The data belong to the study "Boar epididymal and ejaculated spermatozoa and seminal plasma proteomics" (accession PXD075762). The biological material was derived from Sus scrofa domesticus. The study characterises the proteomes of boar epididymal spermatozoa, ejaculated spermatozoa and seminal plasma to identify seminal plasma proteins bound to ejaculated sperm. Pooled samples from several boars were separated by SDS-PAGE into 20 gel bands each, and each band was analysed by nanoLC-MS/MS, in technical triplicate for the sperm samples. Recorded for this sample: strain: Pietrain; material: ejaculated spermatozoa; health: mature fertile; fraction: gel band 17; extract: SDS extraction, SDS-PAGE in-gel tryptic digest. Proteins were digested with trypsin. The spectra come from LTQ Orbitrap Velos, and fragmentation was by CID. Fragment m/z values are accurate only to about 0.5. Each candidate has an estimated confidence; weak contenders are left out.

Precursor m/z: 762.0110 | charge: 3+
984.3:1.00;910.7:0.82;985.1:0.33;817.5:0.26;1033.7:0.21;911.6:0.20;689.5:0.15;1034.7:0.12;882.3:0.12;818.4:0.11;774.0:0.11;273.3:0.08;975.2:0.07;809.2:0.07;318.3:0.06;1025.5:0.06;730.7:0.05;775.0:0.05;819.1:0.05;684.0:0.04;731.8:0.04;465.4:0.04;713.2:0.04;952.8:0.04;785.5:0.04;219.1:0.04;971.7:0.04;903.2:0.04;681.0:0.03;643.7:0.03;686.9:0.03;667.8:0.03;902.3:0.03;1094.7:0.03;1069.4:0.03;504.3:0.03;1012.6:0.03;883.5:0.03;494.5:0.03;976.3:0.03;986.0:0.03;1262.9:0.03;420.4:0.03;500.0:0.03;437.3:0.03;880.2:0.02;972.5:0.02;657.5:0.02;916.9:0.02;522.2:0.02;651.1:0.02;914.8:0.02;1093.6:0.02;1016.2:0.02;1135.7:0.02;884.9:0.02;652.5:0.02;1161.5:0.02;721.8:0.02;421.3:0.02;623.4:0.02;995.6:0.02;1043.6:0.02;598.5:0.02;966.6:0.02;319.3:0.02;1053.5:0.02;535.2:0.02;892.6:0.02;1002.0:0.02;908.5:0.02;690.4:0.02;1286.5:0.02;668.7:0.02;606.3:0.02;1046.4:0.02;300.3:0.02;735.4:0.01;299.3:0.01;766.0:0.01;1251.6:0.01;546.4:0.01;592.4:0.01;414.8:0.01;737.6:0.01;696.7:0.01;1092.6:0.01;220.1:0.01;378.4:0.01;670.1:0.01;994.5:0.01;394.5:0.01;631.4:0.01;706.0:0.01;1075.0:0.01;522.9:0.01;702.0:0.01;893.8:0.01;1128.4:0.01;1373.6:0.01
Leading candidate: FAVFGESSSSGTEM(ox)NNKNFSK
How sure: confident
Modifications: oxidation on M14
Elemental formula: C97H146N26O36S
Theoretical neutral mass: 2283.0114 Da
Mass error: -0.1 ppm
Explained intensity: 51%
Bond coverage: 7 of 20
Neutral mass: 2283.011 Da
Order not shown by the fragments: F1-A2, S10-K21
Annotation: 219.1 [b2+], 318.3 [b3+], 465.4 [b4+], 504.3 [b5-H2O+], 522.2 [b5+], 686.9 [y12++], 689.5 [y19+++], 774.0 [y14++], 817.5 [y15++], 882.3 [y16++], 910.7 [y17++], 984.3 [y18++], 1033.7 [y19++]